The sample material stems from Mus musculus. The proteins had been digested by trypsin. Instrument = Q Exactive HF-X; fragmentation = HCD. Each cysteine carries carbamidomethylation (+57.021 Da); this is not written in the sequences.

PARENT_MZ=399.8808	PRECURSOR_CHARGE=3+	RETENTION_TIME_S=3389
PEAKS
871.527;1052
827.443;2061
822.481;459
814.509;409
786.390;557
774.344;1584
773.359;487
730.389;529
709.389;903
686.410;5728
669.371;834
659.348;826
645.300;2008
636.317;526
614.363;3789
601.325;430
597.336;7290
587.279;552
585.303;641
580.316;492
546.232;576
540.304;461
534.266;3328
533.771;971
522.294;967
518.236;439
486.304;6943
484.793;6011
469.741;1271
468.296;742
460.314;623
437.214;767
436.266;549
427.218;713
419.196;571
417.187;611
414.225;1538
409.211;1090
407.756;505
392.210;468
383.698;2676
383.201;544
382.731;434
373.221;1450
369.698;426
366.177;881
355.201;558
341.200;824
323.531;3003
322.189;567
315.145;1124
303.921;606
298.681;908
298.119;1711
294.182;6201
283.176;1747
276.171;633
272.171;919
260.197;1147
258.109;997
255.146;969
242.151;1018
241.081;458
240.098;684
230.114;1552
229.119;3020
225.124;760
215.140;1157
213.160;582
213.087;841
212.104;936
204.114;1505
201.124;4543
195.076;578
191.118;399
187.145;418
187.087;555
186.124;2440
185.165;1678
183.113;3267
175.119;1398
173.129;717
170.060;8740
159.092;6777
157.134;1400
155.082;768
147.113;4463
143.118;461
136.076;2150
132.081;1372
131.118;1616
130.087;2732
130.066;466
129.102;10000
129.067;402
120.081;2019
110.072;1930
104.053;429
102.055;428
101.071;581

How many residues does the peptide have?
A total of 10 residues.

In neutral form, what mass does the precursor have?
(m/z − 1.00728) × 3 = 1196.621 Da.

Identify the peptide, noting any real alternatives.
IQEPAHLDFK
Chance of being right: 0.99
Runners-up: none found

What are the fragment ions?
- 147.113: y1
- 294.182: y2
- 409.211: y3
- 522.294: y4
- 659.348: y5
- 730.389: y6
- 827.443: y7
- 414.225: y7^2
- 242.151: b2
- 129.102: y1-18
- 130.087: y1-17
- 276.171: y2-18
- 469.741: y8-18^2
- 533.771: y9-18^2
- 534.266: y9-17^2
- 225.124: b2-17
- 101.071: imm. Q
- 102.055: imm. E
- 110.072: imm. H
- 120.081: imm. F
Apparently also in the isolation window: LDPGKPESILK (3+, m/z 399.57): b2 229.119, y2 260.197, y4 460.314, y6 686.410, y7 814.509, y8 871.527